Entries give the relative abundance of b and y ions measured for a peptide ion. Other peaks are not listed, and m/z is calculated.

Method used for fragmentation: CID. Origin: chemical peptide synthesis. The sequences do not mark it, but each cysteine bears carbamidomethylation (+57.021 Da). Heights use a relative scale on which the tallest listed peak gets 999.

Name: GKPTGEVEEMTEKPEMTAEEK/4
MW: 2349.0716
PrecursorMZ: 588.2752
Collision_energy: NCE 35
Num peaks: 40
186.12 70 b2
276.16 30 y2
289.15 10 y5²⁺
335.18 50 b7²⁺
354.67 10 y6²⁺
384.22 20 b4
399.70 110 b8²⁺
431.54 50 y11³⁺
464.22 200 b9²⁺
467.71 40 y8²⁺
472.89 20 b13³⁺
475.22 160 y12³⁺
476.24 60 y4
518.23 70 y13³⁺
529.74 190 b10²⁺
531.76 120 y9²⁺
548.26 30 b15³⁺
561.25 40 y14³⁺
570.29 120 b6
577.28 60 y5
596.28 130 y10²⁺
625.62 20 b17³⁺
644.79 30 b12²⁺
646.81 999 y11²⁺
656.29 10 y17³⁺
669.36 150 b7
692.32 10 b19³⁺
708.32 60 y6
712.33 689 y12²⁺
722.33 210 y19³⁺
776.85 569 y13²⁺
798.40 130 b8
821.89 60 b15²⁺
841.37 200 y14²⁺
887.41 10 b16²⁺
890.90 20 y15²⁺
927.44 80 b9
934.42 60 y8
937.93 10 b17²⁺
1058.48 10 b10

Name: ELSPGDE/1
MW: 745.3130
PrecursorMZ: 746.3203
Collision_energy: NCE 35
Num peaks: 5
263.09 30 y2
320.11 10 y3
417.16 999 y4
504.19 230 y5
599.27 40 b6

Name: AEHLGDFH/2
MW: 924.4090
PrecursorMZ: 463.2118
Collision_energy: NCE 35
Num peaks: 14
156.08 140 y1
201.09 30 b2
303.15 629 y2
338.15 220 b3
363.17 999 y6²⁺
418.17 60 y3
427.69 60 y7²⁺
451.23 180 b4
475.19 250 y4
508.25 20 b5
588.28 270 y5
623.28 579 b6
725.34 110 y6
770.35 100 b7

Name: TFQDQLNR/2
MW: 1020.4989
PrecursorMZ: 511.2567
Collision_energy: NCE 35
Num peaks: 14
175.12 50 y1
249.12 310 b2
289.16 220 y2
377.18 60 b3
387.20 440 y6²⁺
402.25 180 y3
460.73 130 y7²⁺
492.21 80 b4
530.30 130 y4
620.27 50 b5
645.33 490 y5
733.35 80 b6
773.39 999 y6
847.39 30 b7

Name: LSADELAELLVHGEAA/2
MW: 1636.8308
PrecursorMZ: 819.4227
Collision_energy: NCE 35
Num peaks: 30
347.16 20 y4
387.19 40 b4
484.22 180 y5
516.23 50 b5
583.28 220 y6
626.33 20 y12²⁺
629.31 90 b6
646.35 130 b12²⁺
674.86 100 b13²⁺
683.85 90 y13²⁺
696.37 400 y7
700.35 120 b7
719.36 30 y14²⁺
739.38 769 b14²⁺
762.88 110 y15²⁺
774.90 999 b15²⁺
809.45 150 y8
829.39 100 b8
938.49 190 y9
942.48 320 b9
1009.53 280 y10
1055.56 210 b10
1122.62 110 y11
1154.63 170 b11
1251.66 40 y12
1291.69 130 b12
1348.71 30 b13
1366.68 20 y13
1437.72 20 y14
1477.75 110 b14

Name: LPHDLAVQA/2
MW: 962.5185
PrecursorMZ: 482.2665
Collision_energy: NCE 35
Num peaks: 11
218.11 80 y2
317.18 30 y3
348.20 20 b3
373.71 40 b7²⁺
388.22 90 y4
437.74 999 b8²⁺
463.23 30 b4
576.31 30 b5
647.35 70 b6
746.42 240 b7
874.48 30 b8

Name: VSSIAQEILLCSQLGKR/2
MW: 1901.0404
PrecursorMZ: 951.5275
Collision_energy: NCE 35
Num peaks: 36
303.21 10 y2
360.24 90 y3
387.22 10 b4
458.26 20 b5
473.32 100 y4
481.27 10 y8²⁺
537.81 10 y9²⁺
586.32 30 b6
594.35 20 y10²⁺
601.38 90 y5
658.87 20 y11²⁺
688.41 380 y6
715.36 90 b7
722.90 70 y12²⁺
758.42 280 y13²⁺
814.96 140 y14²⁺
828.45 110 b8
848.44 999 y7
858.48 310 y15²⁺
864.47 20 b16²⁺
901.99 160 y16²⁺
941.53 100 b9
961.52 789 y8
1054.61 80 b10
1074.61 949 y9
1187.69 549 y10
1214.64 30 b11
1301.68 20 b12
1316.74 420 y11
1429.74 30 b13
1444.79 230 y12
1515.83 190 y13
1542.82 50 b14
1599.84 10 b15
1628.92 10 y14
1727.94 20 b16

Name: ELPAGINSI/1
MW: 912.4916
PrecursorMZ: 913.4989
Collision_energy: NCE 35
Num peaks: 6
468.25 20 b5
503.28 30 y5
581.33 120 b6
671.37 999 y7
695.37 40 b7
782.40 80 b8

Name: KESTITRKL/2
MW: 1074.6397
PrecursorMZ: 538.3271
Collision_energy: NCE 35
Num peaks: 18
258.14 86 b2
259.18 29 y4²⁺
260.20 29 y2
345.18 29 b3
366.24 29 y6²⁺
408.73 57 b7²⁺
409.76 71 y7²⁺
416.30 71 y3
446.22 86 b4
472.78 999 b8²⁺
474.28 571 y8²⁺
517.35 300 y4
559.31 43 b5
630.43 114 y5
731.48 128 y6
816.46 100 b7
818.51 771 y7
947.55 500 y8

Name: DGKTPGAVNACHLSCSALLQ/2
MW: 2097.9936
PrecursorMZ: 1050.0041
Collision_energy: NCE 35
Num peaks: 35
402.20 80 b4
499.25 10 b5
531.31 10 y5
604.78 10 b12²⁺
691.34 30 y6
726.38 40 b8
778.38 60 y7
828.37 40 b16²⁺
840.42 50 b9
849.41 120 y16²⁺
863.89 80 b17²⁺
891.46 50 y8
899.93 30 y17²⁺
911.46 270 b10
920.43 440 b18²⁺
963.98 60 y18²⁺
976.97 999 b19²⁺
992.49 410 y19²⁺
1028.52 60 y9
1071.49 30 b11
1188.55 70 y10
1208.55 40 b12
1259.59 40 y11
1321.63 130 b13
1373.63 90 y12
1408.66 90 b14
1472.70 50 y13
1543.74 20 y14
1568.69 30 b15
1600.76 10 y15
1655.73 20 b16
1697.81 250 y16
1726.76 30 b17
1798.86 20 y17
1839.85 10 b18

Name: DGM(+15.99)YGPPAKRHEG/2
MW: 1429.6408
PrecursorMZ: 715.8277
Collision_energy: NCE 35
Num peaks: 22
320.09 10 b3
342.14 50 y3
397.72 20 y7²⁺
446.24 60 y8²⁺
474.75 120 y9²⁺
483.15 20 b4
498.24 90 y4
556.29 170 y10²⁺
613.79 100 b11²⁺
626.34 490 y5
629.80 10 y11²⁺
637.23 40 b6
658.31 999 y12²⁺
678.31 300 b12²⁺
697.37 40 y6
794.43 60 y7
805.32 20 b8
891.48 180 y8
933.41 10 b9
948.50 90 y9
1089.51 30 b10
1111.56 30 y10